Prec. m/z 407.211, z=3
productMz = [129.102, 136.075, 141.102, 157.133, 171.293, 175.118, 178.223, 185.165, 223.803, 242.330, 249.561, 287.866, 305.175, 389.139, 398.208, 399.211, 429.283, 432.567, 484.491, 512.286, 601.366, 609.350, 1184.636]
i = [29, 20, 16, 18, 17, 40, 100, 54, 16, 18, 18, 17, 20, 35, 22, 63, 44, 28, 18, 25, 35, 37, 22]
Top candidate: [-17.0265]-QQK[+114.0429]EPLSHR
Estimated probability: 0.99
Alternatives: -
PTMs: cyclisation to pyroglutamate on the N-terminus and a diglycine remnant of ubiquitin on K3 | Chemical formula: C51H82N18O17 | Calculated mass: 1218.6105 Da | Matched intensity: 26% | Bond coverage: 4 of 8 | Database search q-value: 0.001 | Species: Homo sapiens | Stretches of unproven order: Q1-E4, S7-H8
Assigned peaks:
y1	175.118
y3	399.211
y4	512.286
y5	609.350
y5^2	305.175

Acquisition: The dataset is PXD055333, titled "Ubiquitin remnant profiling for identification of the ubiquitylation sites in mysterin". The sample was prepared from Homo sapiens. Recorded for this sample: strain: HEK293T; material: cells; genotype: mysterin wild type overexpression; extract: K-ε-GG ubiquitin remnant peptide enrichment. Proteolytic enzyme: trypsin. Fragmentation: HCD; instrument: Orbitrap Fusion Lumos.